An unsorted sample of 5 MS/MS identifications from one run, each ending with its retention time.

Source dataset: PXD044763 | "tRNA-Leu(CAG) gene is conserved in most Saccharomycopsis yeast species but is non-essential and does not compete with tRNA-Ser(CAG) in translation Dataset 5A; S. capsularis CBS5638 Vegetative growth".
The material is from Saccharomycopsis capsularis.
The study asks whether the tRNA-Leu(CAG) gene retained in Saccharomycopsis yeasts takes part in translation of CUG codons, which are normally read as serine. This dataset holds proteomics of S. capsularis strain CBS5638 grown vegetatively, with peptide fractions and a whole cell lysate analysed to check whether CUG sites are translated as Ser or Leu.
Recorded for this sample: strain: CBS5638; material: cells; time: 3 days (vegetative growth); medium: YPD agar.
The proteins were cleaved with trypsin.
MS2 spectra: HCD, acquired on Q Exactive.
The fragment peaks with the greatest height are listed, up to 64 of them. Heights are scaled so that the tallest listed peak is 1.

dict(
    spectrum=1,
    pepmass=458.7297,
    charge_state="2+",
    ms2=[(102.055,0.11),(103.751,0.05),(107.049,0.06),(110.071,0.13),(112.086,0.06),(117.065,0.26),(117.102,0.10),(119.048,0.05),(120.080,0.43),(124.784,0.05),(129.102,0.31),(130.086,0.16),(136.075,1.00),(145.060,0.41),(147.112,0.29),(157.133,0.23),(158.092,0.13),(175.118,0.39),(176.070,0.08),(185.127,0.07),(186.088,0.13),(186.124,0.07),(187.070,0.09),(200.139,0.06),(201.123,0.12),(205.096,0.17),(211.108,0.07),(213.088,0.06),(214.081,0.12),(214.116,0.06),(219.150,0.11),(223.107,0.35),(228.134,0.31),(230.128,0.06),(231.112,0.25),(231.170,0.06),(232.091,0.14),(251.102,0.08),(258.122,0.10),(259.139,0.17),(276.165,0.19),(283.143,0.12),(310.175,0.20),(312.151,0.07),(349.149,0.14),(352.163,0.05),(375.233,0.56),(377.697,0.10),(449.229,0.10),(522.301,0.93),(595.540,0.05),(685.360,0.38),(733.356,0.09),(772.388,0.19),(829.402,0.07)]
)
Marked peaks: 175.118 y1, 276.165 y2, 375.233 y3, 522.301 y4, 685.360 y5, 772.388 y6, 145.060 b2, 232.091 b3, 158.092 y1-NH3, 259.139 y2-NH3, 377.697 y6-H2O++, 214.081 b3-H2O, 117.065 a2, 201.123 int(VT), 223.107 int(SY-CO), 251.102 int(SY), 112.086 R-NH3 immonium, 120.080 F immonium, 136.075 Y immonium
Possible identities:
1. GSSYFVTR, probability 0.99
Recorded at 38.7 min

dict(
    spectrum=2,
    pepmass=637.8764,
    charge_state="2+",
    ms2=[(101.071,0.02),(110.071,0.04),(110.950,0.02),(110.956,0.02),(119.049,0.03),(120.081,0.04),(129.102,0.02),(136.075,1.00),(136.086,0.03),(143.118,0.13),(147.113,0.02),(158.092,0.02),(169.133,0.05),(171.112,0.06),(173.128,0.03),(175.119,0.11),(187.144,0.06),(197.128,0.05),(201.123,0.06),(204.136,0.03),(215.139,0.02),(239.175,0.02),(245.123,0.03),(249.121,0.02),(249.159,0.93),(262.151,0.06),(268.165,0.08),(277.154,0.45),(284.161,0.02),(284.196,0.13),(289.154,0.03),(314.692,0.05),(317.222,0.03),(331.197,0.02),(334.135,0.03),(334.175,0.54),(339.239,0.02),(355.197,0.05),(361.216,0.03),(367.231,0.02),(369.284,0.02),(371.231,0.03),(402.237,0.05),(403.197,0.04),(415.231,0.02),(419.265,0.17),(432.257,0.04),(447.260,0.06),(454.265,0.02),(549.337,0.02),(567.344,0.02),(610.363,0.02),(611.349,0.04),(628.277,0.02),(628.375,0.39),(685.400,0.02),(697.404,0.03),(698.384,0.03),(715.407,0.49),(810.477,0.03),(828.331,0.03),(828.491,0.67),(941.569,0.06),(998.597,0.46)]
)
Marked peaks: 175.119 y1, 262.151 y2, 361.216 y3, 432.257 y4, 628.375 y6, 314.692 y6++, 715.407 y7, 828.491 y8, 941.569 y9, 998.597 y10, 277.154 b2, 334.175 b3, 447.260 b4, 158.092 y1-NH3, 245.123 y2-NH3, 415.231 y4-NH3, 610.363 y6-H2O, 611.349 y6-NH3, 697.404 y7-H2O, 698.384 y7-NH3, 810.477 y8-H2O, 249.159 a2, 419.265 a4, 143.118 int(LG-CO), 169.133 int(PV-CO), 171.112 int(LG), 173.128 int(LS-CO), 197.128 int(PV), 201.123 int(LS), 268.165 int(PVA), 284.161 int(SPV), 284.196 int(LGI), 355.197 int(SPVA), 367.231 int(PVAV), 371.231 int(GILS), 454.265 int(PVAVS), 136.075 Y immonium
Possible identities:
1. YLGILSPVAVSR, probability 0.99
Recorded at 103.4 min

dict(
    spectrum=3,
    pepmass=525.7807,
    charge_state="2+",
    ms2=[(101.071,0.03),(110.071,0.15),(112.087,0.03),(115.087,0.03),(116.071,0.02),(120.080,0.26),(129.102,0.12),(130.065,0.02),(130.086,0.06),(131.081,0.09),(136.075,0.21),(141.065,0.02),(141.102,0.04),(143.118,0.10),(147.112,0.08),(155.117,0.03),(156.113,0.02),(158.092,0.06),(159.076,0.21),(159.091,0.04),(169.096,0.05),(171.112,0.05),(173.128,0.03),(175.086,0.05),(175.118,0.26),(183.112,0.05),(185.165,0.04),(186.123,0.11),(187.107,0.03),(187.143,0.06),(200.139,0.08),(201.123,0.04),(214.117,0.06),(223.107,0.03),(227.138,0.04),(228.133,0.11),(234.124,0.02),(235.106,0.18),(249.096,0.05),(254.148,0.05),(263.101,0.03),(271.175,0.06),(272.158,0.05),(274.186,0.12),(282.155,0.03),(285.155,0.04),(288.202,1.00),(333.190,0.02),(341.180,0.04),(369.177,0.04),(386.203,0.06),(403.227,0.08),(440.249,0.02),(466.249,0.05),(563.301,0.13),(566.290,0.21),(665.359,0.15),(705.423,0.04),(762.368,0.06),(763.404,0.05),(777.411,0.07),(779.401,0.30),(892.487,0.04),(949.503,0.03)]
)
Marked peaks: 175.118 y1, 288.202 y2, 403.227 y3, 566.290 y4, 665.359 y5, 779.401 y6, 892.487 y7, 949.503 y8, 159.076 b2, 272.158 b3, 386.203 b4, 158.092 y1-NH3, 271.175 y2-NH3, 762.368 y6-NH3, 466.249 y8-H2O++, 141.065 b2-H2O, 254.148 b3-H2O, 369.177 b4-NH3, 131.081 a2, 143.118 int(GL-CO), 171.112 int(GL), 186.123 int(NV-CO), 200.139 int(LN-CO), 214.117 int(NV), 228.133 int(LN), 285.155 int(GLN), 112.087 R-NH3 immonium, 136.075 Y immonium
Possible identities:
1. TGLNVYDIR, probability 0.99
Recorded at 72.6 min

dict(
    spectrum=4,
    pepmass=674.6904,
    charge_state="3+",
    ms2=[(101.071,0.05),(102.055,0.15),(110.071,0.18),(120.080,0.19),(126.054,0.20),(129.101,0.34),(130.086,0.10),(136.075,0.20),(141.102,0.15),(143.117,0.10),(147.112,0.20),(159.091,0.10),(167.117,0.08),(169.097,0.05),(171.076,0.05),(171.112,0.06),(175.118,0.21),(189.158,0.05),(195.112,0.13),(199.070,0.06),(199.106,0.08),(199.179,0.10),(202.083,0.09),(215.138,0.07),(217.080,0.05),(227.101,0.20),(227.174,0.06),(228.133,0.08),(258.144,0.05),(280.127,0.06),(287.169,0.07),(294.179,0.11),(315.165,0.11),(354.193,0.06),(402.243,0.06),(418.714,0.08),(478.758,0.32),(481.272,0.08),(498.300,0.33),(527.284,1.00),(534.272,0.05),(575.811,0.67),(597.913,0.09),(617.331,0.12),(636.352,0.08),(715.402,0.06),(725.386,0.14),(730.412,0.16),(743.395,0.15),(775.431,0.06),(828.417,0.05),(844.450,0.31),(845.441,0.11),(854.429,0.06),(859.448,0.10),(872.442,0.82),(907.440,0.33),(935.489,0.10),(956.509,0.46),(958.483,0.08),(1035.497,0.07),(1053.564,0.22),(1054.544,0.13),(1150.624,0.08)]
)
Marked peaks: 175.118 y1, 402.243 y4, 617.331 y6, 730.412 y7, 956.509 y9, 478.758 y9++, 1053.564 y10, 527.284 y10++, 1150.624 y11, 575.811 y11++, 498.300 b4, 743.395 b7, 872.442 b8, 481.272 b4-NH3, 725.386 b7-H2O, 854.429 b8-H2O, 715.402 a7, 844.450 a8, 143.117 int(VA-CO), 167.117 int(PP-CO), 171.112 int(VA), 195.112 int(PP), 199.106 int(EP-CO), 199.179 int(LI-CO), 227.101 int(EP), 227.174 int(LI), 228.133 int(LN), 258.144 int(TGV), 102.055 E immonium
Possible identities:
1. RLIDGSTEPPPELNTGVAR, probability 0.99
Recorded at 71.8 min

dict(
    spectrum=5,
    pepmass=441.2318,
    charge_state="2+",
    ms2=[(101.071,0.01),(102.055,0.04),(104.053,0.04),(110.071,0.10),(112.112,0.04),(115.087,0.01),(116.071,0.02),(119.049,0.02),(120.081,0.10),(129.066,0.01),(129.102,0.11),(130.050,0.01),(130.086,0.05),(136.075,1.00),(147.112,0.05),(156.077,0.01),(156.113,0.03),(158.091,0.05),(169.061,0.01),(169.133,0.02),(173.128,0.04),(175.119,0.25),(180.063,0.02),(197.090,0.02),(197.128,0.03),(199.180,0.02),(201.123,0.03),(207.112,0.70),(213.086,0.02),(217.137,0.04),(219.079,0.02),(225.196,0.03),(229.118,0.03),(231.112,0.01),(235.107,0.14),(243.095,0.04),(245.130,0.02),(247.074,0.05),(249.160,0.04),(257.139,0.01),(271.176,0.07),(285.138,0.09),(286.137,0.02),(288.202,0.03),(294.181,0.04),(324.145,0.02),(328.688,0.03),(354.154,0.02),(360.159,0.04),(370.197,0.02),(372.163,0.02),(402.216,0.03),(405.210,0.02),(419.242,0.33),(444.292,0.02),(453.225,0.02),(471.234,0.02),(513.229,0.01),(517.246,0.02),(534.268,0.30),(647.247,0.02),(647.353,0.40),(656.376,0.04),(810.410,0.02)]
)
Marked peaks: 175.119 y1, 288.202 y2, 419.242 y3, 534.268 y4, 647.353 y5, 810.410 y6, 235.107 b2, 158.091 y1-NH3, 271.176 y2-NH3, 402.216 y3-NH3, 517.246 y4-NH3, 207.112 a2, 201.123 int(ID-CO), 217.137 int(ML-CO), 219.079 int(DM-CO), 229.118 int(ID), 245.130 int(ML), 247.074 int(DM), 360.159 int(IDM), 104.053 M immonium, 136.075 Y immonium
Possible identities:
1. AYIDMLR, probability 0.99
Recorded at 78.0 min